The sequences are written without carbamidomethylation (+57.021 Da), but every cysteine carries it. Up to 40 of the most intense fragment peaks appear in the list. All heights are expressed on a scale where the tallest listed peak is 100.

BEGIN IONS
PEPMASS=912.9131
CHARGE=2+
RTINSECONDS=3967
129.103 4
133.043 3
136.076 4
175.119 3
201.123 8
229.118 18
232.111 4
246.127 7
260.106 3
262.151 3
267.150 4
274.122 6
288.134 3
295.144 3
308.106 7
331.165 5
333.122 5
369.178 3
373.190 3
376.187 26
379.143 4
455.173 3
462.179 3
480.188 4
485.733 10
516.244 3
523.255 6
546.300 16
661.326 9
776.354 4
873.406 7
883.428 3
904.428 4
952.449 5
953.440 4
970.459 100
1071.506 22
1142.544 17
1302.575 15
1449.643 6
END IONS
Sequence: DLFFCATPPDDGNLSR
How sure: 0.99
Mods: only the fixed ones | Molecular formula: C79H117N21O27S | Error: -1.8 ppm | Share of listed intensity explained: 85% | Bonds covered: 12 of 15 | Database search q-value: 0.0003 | From protein: Sorbitol dehydrogenase (PSYICH_LOCUS7448, A0A9P0CUC1) | Measured neutral mass: 1823.812 Da | Stretches of unproven order: D1-L2, G12-L14
Matched peaks:
- 175.119: y(1)
- 262.151: y(2)
- 546.300: y(5)
- 661.326: y(6)
- 776.354: y(7)
- 873.406: y(8)
- 970.459: y(9)
- 485.733: y(9)++
- 1071.506: y(10)
- 1142.544: y(11)
- 1302.575: y(12)
- 1449.643: y(13)
- 229.118: b(2)
- 376.187: b(3)
- 523.255: b(4)
- 952.449: y(9)-H2O
- 953.440: y(9)-NH3
- 201.123: a(2)
- 267.150: internal FF-CO
- 295.144: internal FF
- 308.106: internal FC
- 333.122: internal CAT
- 379.143: internal FCA
- 455.173: internal FFC
- 480.188: internal FCAT
- 133.043: imm. C(cam)

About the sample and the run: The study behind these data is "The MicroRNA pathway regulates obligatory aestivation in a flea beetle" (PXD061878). Origin (species): Psylliodes chrysocephalus. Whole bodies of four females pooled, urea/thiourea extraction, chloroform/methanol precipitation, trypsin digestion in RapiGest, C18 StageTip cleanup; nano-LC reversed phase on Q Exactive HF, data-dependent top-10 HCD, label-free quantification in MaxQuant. The sample: material: whole body, adult females (pool of 4). Protease used: trypsin. Peptide fragmentation: HCD.